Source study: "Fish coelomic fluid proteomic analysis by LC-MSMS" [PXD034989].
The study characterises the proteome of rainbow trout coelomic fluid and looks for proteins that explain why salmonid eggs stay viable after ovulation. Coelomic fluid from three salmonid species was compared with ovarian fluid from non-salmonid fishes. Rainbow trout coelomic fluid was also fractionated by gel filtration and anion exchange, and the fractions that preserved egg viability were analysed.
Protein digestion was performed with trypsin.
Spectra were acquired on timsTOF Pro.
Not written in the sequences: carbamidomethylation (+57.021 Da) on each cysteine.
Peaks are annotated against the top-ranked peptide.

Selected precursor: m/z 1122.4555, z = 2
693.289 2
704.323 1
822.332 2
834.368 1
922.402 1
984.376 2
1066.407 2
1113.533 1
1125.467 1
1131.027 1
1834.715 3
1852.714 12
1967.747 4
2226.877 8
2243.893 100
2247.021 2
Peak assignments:
693.289,y5
822.332,y6 +E
1852.714,y15
1967.747,y16 +D
984.376,y16^2
704.323,b6
1834.715,y15-18
2243.893,p
First choice: IYDPTNEEDDMVEMEEER (90%)
Molecular formula: C91H138N22O40S2
Monoisotopic mass: 2242.8882 Da
Intensity explained: 88%
Cleavages seen: 5 of 17